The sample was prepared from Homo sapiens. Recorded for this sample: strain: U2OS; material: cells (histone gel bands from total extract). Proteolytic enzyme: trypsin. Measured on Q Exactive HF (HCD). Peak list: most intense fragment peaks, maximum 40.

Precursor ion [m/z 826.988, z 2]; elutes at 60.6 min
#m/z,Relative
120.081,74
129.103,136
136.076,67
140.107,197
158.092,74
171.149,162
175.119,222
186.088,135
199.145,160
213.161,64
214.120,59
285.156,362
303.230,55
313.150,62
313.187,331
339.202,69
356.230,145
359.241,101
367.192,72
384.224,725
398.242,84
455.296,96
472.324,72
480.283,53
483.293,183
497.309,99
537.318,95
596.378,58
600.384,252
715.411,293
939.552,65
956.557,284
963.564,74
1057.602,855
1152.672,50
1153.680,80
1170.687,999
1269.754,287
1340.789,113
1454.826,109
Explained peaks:
175.12: y1 +R
359.24: y2 +K(prop)
472.32: y3 +I
600.38: y4 +Q
715.41: y5 +D
956.56: y7 +QI
1057.60: y8 +T
1170.69: y9 +L
1269.75: y10 +V
1340.79: y11 +A
1454.83: y12 +N
199.15: b2 +VV
313.19: b3 +N
384.22: b4 +A
483.29: b5 +V
596.38: b6 +L
158.09: y1-NH3
455.30: y3-NH3
1152.67: y9-H2O
171.15: a2
356.23: a4
186.09: internal-NA
213.16: internal-VL
214.12: internal-VN
285.16: internal-VNA
398.24: internal-NAVL
Best hit: VVNAVLTQIDQIK(prop)R 90%
Chemical formula: C73H129N21O22
Monoisotopic mass: 1651.9621 Da
Explained intensity: 84%
Bond coverage: 11 of 13
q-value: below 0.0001
Protein: Pachytene checkpoint protein 2 homolog (TRIP13, Q15645)
Organism: Homo sapiens
Precursor neutral mass: 1651.961 Da